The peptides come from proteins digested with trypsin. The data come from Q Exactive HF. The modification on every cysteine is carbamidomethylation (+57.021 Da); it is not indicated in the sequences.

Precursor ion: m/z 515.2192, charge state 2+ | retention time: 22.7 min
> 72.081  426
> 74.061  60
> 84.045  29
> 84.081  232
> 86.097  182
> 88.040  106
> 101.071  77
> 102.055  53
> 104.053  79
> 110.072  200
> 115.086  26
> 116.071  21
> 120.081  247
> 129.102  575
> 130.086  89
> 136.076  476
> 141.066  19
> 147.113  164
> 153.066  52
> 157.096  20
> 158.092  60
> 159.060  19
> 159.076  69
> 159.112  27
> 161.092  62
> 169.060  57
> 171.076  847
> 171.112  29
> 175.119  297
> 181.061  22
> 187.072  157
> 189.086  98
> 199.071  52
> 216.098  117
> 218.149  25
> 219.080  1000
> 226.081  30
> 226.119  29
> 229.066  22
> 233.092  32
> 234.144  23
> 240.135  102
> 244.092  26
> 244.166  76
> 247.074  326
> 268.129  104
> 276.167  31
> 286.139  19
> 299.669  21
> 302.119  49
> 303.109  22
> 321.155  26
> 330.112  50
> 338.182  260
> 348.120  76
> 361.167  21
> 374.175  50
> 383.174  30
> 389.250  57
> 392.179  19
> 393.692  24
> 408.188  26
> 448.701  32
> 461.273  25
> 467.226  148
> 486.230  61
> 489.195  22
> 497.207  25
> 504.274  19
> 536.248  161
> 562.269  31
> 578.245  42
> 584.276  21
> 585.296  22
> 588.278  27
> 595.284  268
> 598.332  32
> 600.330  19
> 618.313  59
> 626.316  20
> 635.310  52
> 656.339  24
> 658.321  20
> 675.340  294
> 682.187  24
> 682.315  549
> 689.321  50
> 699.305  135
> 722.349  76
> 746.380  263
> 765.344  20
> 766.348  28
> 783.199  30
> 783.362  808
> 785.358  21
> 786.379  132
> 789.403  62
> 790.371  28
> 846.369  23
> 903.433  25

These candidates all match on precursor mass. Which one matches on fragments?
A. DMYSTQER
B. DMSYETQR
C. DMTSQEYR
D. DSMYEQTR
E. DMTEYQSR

Candidate C: DMTSQEYR.

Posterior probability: 0.99
Peak identities:
T immonium: 74.061
E-H2O immonium: 84.045
a1: 88.040
Q immonium: 101.071
E immonium: 102.055
M immonium: 104.053
Y immonium: 136.076
y1-NH3: 158.092
internal TS-CO: 161.092
internal TS-H2O: 171.076
y1: 175.119
internal TS: 189.086
internal SQ: 216.098
a2: 219.080
b2-H2O: 229.066
b2: 247.074
y2-NH3: 321.155
b3-H2O: 330.112
y2: 338.182
b3: 348.120
y7-H2O²⁺: 448.701
y3: 467.226
y4: 595.284
y5: 682.315
y6-H2O: 765.344
y6: 783.362